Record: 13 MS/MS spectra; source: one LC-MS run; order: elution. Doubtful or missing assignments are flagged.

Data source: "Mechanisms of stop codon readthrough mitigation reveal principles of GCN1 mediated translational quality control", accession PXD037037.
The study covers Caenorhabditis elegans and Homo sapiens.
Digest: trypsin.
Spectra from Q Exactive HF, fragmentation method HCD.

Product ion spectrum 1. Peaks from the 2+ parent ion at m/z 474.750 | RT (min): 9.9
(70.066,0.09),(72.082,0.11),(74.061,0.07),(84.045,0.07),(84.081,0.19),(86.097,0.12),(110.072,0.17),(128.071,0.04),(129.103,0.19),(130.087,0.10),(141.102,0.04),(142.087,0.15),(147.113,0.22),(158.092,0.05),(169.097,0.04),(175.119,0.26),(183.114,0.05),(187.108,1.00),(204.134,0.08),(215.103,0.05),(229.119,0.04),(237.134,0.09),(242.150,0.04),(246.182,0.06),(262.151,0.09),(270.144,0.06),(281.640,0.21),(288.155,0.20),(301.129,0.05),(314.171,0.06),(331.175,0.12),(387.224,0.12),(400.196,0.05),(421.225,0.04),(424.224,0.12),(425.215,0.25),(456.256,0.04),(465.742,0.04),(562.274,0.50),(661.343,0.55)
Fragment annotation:
mz,ion
175.12,y1
262.15,y2
425.22,y3
562.27,y4
281.64,y4^2
661.34,y5
331.18,y5^2
424.22,y6^2
288.16,b2
387.22,b3
158.09,y1-NH3
270.14,b2-H2O
74.06,a1
465.74,prec-H2O^2
237.13,int. VH
301.13,int. HY
400.20,int. VHY
72.08,imm V
110.07,imm H
Potential peptides: {"TK(+58.01)VHYSR": "75%"}
Precursor neutral mass: 947.485 Da

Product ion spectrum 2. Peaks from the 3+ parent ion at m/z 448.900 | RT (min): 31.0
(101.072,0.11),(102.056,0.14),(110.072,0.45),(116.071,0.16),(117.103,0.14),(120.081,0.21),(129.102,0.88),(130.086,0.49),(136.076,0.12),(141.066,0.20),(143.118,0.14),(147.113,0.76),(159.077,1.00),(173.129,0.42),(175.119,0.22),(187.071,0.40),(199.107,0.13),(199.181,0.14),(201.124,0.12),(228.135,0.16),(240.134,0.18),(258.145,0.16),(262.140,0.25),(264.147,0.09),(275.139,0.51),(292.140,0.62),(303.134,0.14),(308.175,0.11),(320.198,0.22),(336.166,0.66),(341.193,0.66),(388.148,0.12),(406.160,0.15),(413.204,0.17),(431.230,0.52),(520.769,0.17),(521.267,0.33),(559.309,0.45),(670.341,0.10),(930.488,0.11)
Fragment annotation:
mz,ion
147.11,y1
262.14,y2
559.31,y5
930.49,y8
187.07,b2
129.10,y1-H2O
130.09,y1-NH3
520.77,y9-H2O^2
521.27,y9-NH3^2
159.08,a2
258.15,a3
413.20,int. PSID
101.07,imm Q
102.06,imm E
Potential peptides: {"DAVQNEKPSIDK isolated at M+1": "90%"}
From protein: KH domain-containing protein akap-1 (akap-1, Q09285)
Residues: 198-209
Protein's organism: Caenorhabditis elegans
Precursor neutral mass: 1343.678 Da (M+1 peak)

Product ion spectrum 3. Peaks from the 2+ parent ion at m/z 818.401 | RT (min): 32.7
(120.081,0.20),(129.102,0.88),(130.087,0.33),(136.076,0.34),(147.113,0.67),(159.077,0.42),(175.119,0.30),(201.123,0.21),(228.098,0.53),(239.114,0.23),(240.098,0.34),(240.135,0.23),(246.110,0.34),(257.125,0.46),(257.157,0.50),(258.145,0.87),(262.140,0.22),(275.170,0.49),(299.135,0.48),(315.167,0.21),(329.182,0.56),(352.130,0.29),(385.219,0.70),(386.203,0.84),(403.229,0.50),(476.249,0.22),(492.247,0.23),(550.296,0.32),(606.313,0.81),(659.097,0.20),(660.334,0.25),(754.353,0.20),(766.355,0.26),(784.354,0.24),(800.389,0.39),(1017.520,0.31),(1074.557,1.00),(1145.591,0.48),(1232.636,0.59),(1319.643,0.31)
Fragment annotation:
mz,ion
147.11,y1
1017.52,y10
1074.56,y11
1145.59,y12
1232.64,y13
1319.64,y14
660.33,y14^2
159.08,b2
246.11,b3
129.10,y1-H2O
130.09,y1-NH3
228.10,b3-H2O
299.14,b4-H2O
240.14,int. GLS-H2O
258.15,int. GLS
315.17,int. GGLS
385.22,int. EVR
Potential peptides: {"SASASSAGGGGLSDEVRK": "90%"}
From protein: Glutaredoxin-related protein 5, mitochondrial (glrx-5, Q9XTU9)
Residues: 19-36
Protein's organism: Caenorhabditis elegans
Precursor neutral mass: 1634.787 Da

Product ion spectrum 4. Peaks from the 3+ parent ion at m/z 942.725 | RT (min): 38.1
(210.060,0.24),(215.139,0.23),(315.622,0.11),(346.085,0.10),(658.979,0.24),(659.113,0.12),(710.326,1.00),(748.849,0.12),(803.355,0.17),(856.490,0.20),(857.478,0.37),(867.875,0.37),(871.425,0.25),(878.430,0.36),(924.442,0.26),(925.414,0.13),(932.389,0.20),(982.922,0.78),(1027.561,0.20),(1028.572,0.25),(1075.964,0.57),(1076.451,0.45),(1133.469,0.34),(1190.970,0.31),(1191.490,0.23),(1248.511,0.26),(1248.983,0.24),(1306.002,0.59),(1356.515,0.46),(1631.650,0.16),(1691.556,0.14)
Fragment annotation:
mz,ion
710.33,y13^2
803.36,y15^2
867.88,y16^2
932.39,y17^2
982.92,y18^2
1075.96,y20^2
1133.47,y21^2
1190.97,y22^2
1248.51,y23^2
1306.00,y24^2
1356.52,y25^2
215.14,b2
346.09,int. DDD
Potential peptides: {"ITDDDDGETEEADGGETTENSSPERR isolated at M+1": "90%"}
From protein: RRM domain-containing protein (CELE_H05C05.1, H2L0A8)
Residues: 112-137
Protein's organism: Caenorhabditis elegans
Precursor neutral mass: 2825.153 Da (M+1 peak)

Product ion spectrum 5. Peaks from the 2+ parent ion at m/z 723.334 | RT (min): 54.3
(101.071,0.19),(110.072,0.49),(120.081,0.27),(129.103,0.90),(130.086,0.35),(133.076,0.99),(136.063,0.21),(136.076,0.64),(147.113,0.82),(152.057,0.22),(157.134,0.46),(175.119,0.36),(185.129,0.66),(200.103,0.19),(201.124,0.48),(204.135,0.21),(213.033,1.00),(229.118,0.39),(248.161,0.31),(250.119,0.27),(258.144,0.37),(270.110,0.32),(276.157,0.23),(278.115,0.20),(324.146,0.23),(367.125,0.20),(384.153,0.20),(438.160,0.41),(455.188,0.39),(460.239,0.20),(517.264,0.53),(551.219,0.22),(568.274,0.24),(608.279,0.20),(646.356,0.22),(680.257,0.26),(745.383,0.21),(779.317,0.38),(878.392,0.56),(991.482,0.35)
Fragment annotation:
mz,ion
147.11,y1
276.16,y2
551.22,y4
680.26,y5
779.32,y6
878.39,y7
991.48,y8
270.11,b3
384.15,b4
455.19,b5
568.27,b6
129.10,y1-H2O
130.09,y1-NH3
258.14,y2-H2O
367.13,b4-NH3
438.16,b5-NH3
Potential peptides: {"PGDNAIVVEC(+57.02)DEK": "99%"}
From protein: Probable N-acetylgalactosaminyltransferase 9 (gly-9, Q9U2C4)
Residues: 553-565
Protein's organism: Caenorhabditis elegans
Precursor neutral mass: 1444.653 Da

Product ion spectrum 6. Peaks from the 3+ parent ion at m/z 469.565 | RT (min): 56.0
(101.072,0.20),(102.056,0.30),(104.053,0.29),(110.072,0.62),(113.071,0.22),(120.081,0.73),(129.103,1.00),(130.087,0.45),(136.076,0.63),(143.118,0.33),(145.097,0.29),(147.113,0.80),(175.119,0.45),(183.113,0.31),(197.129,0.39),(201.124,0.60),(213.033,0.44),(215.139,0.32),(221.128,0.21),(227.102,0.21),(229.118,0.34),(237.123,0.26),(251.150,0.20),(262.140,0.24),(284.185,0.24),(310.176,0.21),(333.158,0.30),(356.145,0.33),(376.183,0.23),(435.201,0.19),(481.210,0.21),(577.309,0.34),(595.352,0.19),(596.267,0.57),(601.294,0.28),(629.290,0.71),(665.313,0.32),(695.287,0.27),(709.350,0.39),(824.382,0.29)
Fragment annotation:
mz,ion
147.11,y1
310.18,y2
665.31,y5
333.16,y5^2
229.12,b2
629.29,b5
129.10,y1-H2O
130.09,y1-NH3
201.12,a2
601.29,a5
356.15,int. PEE
102.06,imm E
136.08,imm Y
Potential peptides: {"IDRN(+0.98)EIPEEYK": "55%", "IDR(+0.98)NEIPEEYK": "40%"}
From protein: MICOS complex subunit MIC19 (chch-3, Q21551)
Residues: 18-28
Protein's organism: Caenorhabditis elegans
Precursor neutral mass: 1405.673 Da

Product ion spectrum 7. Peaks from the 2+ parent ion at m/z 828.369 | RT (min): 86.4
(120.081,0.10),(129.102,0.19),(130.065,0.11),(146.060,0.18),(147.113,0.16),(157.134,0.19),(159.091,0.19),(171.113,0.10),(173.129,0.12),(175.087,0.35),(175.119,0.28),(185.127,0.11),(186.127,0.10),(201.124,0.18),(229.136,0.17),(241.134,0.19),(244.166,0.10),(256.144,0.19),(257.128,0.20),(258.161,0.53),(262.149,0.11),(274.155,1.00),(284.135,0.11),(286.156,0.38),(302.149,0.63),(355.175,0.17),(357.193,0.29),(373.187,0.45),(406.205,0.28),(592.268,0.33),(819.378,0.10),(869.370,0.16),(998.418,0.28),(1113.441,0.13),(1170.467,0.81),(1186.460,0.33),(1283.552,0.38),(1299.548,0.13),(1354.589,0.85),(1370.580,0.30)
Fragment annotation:
mz,ion
175.12,y1
262.15,y2
406.21,y4
592.27,y6
869.37,y8
998.42,y9
1113.44,y10
1170.47,y11
1283.55,y12
1354.59,y13
302.15,b2
373.19,b3
355.18,b3-H2O
175.09,a1
274.16,a2
157.13,int. AI-CO
171.11,int. VA
185.13,int. AI
159.09,imm W
Potential peptides: {"W(+15.99)VAIGDENYGEGSSR": "70%"}
Precursor neutral mass: 1654.723 Da

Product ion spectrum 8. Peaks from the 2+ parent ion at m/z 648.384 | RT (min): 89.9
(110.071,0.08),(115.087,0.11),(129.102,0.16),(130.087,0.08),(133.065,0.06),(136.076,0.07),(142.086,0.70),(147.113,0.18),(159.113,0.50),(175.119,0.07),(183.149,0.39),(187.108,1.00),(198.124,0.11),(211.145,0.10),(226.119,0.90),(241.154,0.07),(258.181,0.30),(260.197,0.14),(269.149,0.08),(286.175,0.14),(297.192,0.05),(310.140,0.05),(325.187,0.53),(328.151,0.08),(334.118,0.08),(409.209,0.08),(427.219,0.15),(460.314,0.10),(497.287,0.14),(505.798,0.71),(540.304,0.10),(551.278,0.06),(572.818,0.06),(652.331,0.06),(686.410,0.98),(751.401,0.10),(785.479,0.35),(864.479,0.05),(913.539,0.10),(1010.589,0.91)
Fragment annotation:
mz,ion
147.11,y1
260.20,y2
460.31,y4
686.41,y6
785.48,y7
913.54,y8
1010.59,y9
505.80,y9^2
286.18,b2
129.10,y1-H2O
130.09,y1-NH3
497.29,y9-NH3^2
269.15,b2-NH3
159.11,a1
258.18,a2
198.12,int. PQ-CO
226.12,int. PQ
310.14,int. PET-H2O
325.19,int. VPQ
328.15,int. PET
427.22,int. VPET
540.30,int. PETVL
652.33,int. PQVPET
Potential peptides: {"K(+58.01)VPQVPETVLK": "75%"}
Precursor neutral mass: 1294.753 Da

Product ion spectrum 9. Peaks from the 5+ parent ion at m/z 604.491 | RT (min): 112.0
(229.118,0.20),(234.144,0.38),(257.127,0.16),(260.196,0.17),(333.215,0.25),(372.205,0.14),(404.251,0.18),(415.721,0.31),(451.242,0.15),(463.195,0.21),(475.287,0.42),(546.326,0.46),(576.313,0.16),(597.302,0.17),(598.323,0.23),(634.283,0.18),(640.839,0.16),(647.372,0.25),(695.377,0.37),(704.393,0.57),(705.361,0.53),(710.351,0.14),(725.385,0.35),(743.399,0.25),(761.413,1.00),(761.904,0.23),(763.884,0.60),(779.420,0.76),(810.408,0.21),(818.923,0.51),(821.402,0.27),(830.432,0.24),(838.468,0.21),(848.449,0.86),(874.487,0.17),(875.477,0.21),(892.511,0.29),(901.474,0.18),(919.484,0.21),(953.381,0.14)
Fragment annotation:
mz,ion
576.31,y10^2
640.84,y11^2
705.36,y12^2
761.90,y13^2
818.92,y14^2
953.38,b8
810.41,y14-NH3^2
Potential peptides: {"AGFDHDFYNNSINIEELRHNNEGLAK isolated at M+1": "90%"}
From protein: Peptidase M3A/M3B catalytic domain-containing protein (eelo-2, O62512)
Residues: 319-344
Protein's organism: Caenorhabditis elegans
Precursor neutral mass: 3017.419 Da (M+1 peak)

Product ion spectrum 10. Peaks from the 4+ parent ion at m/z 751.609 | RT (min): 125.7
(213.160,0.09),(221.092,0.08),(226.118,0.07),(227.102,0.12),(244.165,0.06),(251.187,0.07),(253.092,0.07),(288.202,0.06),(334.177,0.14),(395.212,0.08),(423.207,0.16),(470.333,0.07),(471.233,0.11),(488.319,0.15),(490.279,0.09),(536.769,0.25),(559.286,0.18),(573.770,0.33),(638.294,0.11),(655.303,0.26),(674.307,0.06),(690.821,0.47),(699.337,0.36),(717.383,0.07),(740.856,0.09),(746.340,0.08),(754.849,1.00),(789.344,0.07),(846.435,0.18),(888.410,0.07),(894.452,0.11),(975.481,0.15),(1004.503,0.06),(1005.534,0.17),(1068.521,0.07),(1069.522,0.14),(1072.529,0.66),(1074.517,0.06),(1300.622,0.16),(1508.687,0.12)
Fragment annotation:
mz,ion
288.20,y2
488.32,y4
717.38,y6
846.44,y7
975.48,y8
1072.53,y9
536.77,y9^2
1300.62,y11
699.34,y12^2
471.23,b4
894.45,b7
573.77,b9^2
655.30,b10^2
690.82,b11^2
1508.69,b12
754.85,b12^2
746.34,b12-NH3^2
226.12,int. QP
227.10,int. PE
253.09,int. HD
423.21,int. PPPM
Potential peptides: {"RAQDLFYHDYAQPPPMPEENDSLIR isolated at M+1": "99%"}
From protein: Pleiotropic regulator 1 (plrg-1, G5EEL2)
Residues: 42-66
Protein's organism: Caenorhabditis elegans
Precursor neutral mass: 3002.407 Da (M+1 peak)

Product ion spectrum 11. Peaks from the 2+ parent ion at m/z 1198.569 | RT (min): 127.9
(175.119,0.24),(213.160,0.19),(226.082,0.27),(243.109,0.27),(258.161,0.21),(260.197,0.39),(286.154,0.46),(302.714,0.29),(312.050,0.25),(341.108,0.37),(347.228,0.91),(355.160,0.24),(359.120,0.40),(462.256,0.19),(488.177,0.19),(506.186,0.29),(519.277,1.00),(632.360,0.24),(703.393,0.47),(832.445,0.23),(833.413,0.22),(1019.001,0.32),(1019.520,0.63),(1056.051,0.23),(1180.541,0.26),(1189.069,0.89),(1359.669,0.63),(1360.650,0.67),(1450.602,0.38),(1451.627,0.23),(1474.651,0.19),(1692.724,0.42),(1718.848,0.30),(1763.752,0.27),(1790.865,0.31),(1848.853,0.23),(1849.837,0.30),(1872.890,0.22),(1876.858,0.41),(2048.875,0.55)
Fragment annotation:
mz,ion
260.20,y2
347.23,y3
462.26,y4
519.28,y5
632.36,y6
703.39,y7
832.45,y8
1790.87,y16
1019.00,y18^2
359.12,b3
506.19,b4
1450.60,b12
1692.72,b14
1763.75,b15
1876.86,b16
2048.88,b18
1872.89,y17-NH3
226.08,b2-H2O
341.11,b3-H2O
488.18,b4-H2O
1848.85,a16
1189.07,prec-H2O^2
Potential peptides: {"ENDFVSSEQREEIEAIGDSIK isolated at M+1": "99%"}
From protein: Transmembrane GTPase fzo-1 (fzo-1, Q23424)
Residues: 70-90
Protein's organism: Caenorhabditis elegans
Precursor neutral mass: 2395.123 Da (M+1 peak)

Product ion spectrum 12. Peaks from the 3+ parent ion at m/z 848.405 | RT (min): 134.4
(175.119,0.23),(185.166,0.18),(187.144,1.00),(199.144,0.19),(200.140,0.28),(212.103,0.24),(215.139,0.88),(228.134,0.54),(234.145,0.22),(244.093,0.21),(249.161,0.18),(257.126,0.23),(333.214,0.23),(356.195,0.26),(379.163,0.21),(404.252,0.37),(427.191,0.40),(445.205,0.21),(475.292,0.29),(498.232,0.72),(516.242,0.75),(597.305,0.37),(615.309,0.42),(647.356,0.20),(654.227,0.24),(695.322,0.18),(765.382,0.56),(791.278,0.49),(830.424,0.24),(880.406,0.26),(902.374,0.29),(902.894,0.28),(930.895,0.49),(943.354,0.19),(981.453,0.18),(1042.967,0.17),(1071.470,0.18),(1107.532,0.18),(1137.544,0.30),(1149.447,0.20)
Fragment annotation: none made
Potential peptides: unidentified
Precursor neutral mass: 2542.193 Da

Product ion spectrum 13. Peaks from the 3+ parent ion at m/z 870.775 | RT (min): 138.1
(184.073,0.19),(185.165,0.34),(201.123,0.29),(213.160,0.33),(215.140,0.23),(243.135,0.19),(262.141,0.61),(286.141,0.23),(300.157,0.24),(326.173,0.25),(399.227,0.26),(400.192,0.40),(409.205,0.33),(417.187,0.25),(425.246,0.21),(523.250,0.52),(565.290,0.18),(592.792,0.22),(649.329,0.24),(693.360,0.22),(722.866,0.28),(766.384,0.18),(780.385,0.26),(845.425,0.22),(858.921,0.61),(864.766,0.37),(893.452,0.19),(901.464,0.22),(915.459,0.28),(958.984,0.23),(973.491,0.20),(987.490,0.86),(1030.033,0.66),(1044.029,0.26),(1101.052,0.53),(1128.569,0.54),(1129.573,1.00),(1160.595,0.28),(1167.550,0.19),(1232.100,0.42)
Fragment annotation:
mz,ion
262.14,y2
409.21,y3
523.25,y4
693.36,y6
780.39,y7
400.19,b4
592.79,b10^2
649.33,b11^2
722.87,b12^2
766.38,b13^2
858.92,b15^2
915.46,b16^2
958.98,b17^2
987.49,b18^2
1044.03,b19^2
1101.05,b20^2
1232.10,b22^2
1167.55,b10-NH3
864.77,prec-NH3^3
201.12,int. LS
215.14,int. IE-CO
243.14,int. IE
Potential peptides: {"GARDERIEQELFSGQLSGINFDK isolated at M+1": "99%"}
From protein: ATP-dependent RNA helicase laf-1 (laf-1, D0PV95)
Residues: 191-213
Protein's organism: Caenorhabditis elegans
Precursor neutral mass: 2609.303 Da (M+1 peak)